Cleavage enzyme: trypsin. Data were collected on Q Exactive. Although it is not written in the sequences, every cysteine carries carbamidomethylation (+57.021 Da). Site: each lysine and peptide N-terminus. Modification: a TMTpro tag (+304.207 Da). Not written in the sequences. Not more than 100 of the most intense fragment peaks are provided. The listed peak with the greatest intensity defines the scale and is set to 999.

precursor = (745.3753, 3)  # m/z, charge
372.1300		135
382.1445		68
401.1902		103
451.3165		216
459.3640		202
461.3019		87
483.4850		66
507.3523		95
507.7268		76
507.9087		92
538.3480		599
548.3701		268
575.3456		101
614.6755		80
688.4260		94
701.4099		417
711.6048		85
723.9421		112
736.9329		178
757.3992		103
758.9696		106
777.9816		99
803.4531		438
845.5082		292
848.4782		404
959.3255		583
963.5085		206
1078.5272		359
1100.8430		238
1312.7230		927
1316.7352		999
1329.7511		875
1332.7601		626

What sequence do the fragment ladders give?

Precursor record: m/z 745.3753 | charge 3+ | neutral mass 2233.104 Da.

y series read C-terminus first; origin at water plus a proton (19.018):
y1 451.3165: +432.2987 = K(+304.21)
y2 538.3480: +87.0315 = S
y3 701.4099: +163.0619 = Y
y4 848.4782: +147.0683 = F
y5 963.5085: +115.0303 = D
y6 1078.5272: +115.0187 = D
How far from the last y ion to MH+? 1155.58 = an open gap

b series, read from the N-terminus, beginning at a proton (1.007):
b(n) 461.3019: +460.2946 = a gap consistent with R, or G + V, after taking off the terminal +304.21
b(n) 575.3456: +114.0437 = N
b(n) 688.4260: +113.0804 = L/I
b(n) 803.4531: +115.0271 = D

Between the cleavages of b 803.4531 and y 1078.5272, by the precursor mass: 353.14 = an open gap

Partial sequence: {460.2946}NLD{353.14}DDFYSK. Read L as L or I.

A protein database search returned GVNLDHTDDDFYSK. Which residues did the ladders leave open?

[+304.2071]-GV weighs 460.297, for the gap of 460.2946.
HTD weighs 353.134, for the gap of 353.14.
Calculated mass 2233.115 Da; observed 2233.104 Da.

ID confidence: almost certain, 99%
Annotation: 451.3165 (y1) | 538.3480 (y2) | 701.4099 (y3) | 848.4782 (y4) | 963.5085 (y5) | 1078.5272 (y6) | 461.3019 (b2) | 575.3456 (b3) | 688.4260 (b4) | 803.4531 (b5)